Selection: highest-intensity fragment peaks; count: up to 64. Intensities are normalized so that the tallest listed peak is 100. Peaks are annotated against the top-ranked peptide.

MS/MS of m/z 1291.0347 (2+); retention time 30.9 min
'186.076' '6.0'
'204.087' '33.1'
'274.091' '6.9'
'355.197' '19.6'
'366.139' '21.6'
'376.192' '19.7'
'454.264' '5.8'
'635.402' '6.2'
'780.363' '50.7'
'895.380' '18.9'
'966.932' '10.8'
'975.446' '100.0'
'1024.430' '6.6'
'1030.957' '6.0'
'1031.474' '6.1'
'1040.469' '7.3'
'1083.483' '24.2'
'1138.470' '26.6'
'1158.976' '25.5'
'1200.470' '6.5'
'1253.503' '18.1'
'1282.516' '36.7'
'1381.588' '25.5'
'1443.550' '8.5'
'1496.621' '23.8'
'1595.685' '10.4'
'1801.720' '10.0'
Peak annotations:
376.192  y(3) +SNR
780.363  y(6) +FQE
895.380  y(7) +D
1024.430  y(8) +E
1138.470  y(9) +N
1253.503  y(10) +D
1381.588  y(11) +K
1496.621  y(12) +D
1595.685  y(13) +V
975.446  y(16)^2+ +PEK
1083.483  y(18)^2+ +SE
1158.976  y(19)^2+ +C(+47.98)
1200.470  b(10)
1801.720  b(15)
966.932  y(16)-17^2+
1030.957  y(17)-18^2+
1282.516  p-17^2+
355.197  int. PEK
454.264  int. PEKV
Best match: TYC(+47.98)SEPEKVDKDNEDFQESNR (good, 90%)
Mods: trioxidation on C3; Theoretical neutral mass: 2580.0558 Da; Matched intensity: 82%; Species: Homo sapiens; Stretches of unproven order: T1-Y2, S4-E5, P6-K8, F16-E18, S19-R21

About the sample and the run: Sample: Homo sapiens. The protease here was trypsin. Acquisition was done on Q Exactive HF.